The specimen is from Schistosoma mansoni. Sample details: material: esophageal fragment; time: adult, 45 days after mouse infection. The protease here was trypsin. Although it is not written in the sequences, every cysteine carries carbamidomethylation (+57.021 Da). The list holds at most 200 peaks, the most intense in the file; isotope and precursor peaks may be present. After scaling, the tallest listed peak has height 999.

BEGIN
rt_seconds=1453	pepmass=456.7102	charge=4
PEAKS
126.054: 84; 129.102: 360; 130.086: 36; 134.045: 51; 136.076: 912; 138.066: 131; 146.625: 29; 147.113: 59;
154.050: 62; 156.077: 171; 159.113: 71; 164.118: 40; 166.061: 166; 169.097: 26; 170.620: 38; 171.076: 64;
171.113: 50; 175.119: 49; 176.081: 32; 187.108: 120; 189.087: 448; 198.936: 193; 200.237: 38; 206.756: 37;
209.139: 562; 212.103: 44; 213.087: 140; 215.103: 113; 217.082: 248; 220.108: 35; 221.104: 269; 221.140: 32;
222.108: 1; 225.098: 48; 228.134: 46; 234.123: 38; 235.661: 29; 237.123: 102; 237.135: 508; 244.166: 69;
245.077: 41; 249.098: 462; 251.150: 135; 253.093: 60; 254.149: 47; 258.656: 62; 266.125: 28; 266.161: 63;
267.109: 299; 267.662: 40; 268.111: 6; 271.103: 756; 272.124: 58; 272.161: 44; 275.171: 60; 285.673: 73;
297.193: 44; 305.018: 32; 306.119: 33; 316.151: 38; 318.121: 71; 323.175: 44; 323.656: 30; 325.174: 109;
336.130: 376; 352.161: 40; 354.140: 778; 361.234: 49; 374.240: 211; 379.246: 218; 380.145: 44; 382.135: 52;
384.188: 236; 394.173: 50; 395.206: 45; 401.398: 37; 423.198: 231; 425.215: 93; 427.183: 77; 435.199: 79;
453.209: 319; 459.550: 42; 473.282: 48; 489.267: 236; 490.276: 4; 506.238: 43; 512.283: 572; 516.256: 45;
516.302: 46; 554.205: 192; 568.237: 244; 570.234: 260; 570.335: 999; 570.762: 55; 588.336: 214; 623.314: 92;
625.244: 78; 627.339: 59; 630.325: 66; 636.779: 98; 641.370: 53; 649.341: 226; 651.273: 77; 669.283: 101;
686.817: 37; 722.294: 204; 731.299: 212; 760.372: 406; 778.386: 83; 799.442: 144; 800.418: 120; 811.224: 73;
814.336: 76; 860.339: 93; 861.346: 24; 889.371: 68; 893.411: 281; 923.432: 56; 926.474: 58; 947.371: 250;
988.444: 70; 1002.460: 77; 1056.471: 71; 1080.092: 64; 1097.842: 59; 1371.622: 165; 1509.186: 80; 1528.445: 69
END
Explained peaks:
- y1 +D, 134.045
- y2 +H, 271.103
- y3 +L, 384.188
- y4 +K, 512.283
- y5 +H, 649.341
- y5 2+, 325.174
- y6 +E, 778.386
- y7 +D, 893.411
- y8 +Y, 1056.471
- y10 2+ +DT, 636.779
- y11 +V, 1371.622
- b2 +VS, 187.108
- b3 +E, 316.151
- b4 +H, 453.209
- y2-H2O, 253.093
- y6-H2O, 760.372
- b2-H2O, 169.097
- b4-H2O, 435.199
- a2, 159.113
- a4, 425.215
- SEH-H2O internal, 336.130
- HVD internal, 352.161
- SEH internal, 354.140
- HKL internal, 379.246
- DTY internal, 380.145
- DEH internal, 382.135
- EHK internal, 395.206
- HKLH internal, 516.302
- immonium Y, 136.076
Best hit: VSEHVDTYDEHKLHD (prob. 0.99)
Modified residues: none; Chemical formula: C78H114N22O29; Theoretical neutral mass: 1822.8122 Da; Error: -0.3 ppm; Share of listed intensity explained: 36%; Cleavages seen: 12 of 14; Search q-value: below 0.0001; Residues the ladder does not order: V1-S2, D6-T7
Apparently also in the isolation window: LGTAPAVQR [z=2] - b2 171.113, y1 175.119, b3 272.161, y4 473.282, y5 570.335, y6 641.370, y8 799.442